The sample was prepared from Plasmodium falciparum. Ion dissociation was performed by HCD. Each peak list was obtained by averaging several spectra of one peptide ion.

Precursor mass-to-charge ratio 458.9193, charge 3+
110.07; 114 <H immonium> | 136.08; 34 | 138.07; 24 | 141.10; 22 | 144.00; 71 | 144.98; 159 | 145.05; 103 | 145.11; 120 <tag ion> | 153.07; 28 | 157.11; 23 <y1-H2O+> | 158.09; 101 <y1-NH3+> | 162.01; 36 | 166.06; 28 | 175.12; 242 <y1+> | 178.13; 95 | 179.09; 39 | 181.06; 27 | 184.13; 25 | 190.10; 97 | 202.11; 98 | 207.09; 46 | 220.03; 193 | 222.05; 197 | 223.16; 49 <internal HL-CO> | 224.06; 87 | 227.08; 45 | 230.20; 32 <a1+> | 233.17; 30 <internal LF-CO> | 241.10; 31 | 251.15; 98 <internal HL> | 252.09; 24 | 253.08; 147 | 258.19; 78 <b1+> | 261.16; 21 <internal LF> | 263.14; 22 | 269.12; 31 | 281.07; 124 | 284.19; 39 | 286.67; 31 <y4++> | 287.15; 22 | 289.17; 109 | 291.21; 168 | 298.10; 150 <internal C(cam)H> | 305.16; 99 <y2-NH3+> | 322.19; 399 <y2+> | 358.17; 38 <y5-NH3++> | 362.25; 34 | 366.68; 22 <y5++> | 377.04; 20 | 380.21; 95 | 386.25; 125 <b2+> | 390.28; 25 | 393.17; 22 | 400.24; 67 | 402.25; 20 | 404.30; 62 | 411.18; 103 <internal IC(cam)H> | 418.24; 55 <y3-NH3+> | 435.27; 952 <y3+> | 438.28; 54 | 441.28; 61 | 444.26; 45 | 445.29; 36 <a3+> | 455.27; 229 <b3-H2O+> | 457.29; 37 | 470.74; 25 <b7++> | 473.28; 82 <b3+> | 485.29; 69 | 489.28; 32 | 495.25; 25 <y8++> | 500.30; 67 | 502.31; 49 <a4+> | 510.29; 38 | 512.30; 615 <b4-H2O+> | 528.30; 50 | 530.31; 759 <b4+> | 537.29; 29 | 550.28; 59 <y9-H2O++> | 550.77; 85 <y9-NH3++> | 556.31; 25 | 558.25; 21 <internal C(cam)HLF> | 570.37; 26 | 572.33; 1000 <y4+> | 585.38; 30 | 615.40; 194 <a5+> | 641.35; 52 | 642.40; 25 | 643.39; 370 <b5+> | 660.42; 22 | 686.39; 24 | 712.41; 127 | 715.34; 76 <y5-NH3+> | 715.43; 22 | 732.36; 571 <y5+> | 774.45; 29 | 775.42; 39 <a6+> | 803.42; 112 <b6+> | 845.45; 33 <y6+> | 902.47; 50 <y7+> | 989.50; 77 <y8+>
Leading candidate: (itraq4)-LQSGIC(cam)HLFR [almost certain, 99%]
Molecular formula: C58[13C]3H99N18[15N]O15S | Explained intensity: 69% | Bond coverage: 9 of 9